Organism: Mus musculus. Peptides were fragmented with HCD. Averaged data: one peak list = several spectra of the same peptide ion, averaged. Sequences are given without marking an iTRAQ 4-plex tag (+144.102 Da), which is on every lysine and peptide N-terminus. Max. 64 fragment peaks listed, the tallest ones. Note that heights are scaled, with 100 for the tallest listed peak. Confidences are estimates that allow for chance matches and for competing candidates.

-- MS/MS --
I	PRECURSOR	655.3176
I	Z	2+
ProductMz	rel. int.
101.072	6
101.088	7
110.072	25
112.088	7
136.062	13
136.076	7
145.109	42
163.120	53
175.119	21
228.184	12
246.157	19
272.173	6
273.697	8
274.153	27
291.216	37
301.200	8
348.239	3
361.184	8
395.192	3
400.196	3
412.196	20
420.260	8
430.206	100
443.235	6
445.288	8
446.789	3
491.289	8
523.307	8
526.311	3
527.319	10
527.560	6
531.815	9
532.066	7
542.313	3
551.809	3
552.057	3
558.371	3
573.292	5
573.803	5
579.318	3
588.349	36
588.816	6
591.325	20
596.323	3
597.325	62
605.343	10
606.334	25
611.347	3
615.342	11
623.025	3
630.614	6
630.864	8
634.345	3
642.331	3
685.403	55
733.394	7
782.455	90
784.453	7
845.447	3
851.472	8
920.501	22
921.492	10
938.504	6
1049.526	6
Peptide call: ESS[+79.9663]PPPAEK
Confidence: 0.98
Modified residues: phosphorylation on S3
Formula: C48[13C]6H89N12[15N]2O21P
Matched intensity: 49%
Bonds covered: 7 of 8
Protein: B-cell linker protein (Blnk, Q9QUN3)
Protein positions: 194-202
Taxon: Mus musculus
Stretches of unproven order: P6-A7
Fragment annotation: 145.109 cleaved tag | 246.157 a1+ | 274.153 b1+ | 291.216 y1+ | 361.184 b2+ | 395.192 int. PPAE | 420.260 y2+ | 430.206 b3-H3PO4+ | 588.349 y4+ | 606.334 precursor-H3PO4++ | 685.403 y5+ | 782.455 y6+ | 851.472 y7-H3PO4+ | 938.504 y8-H3PO4+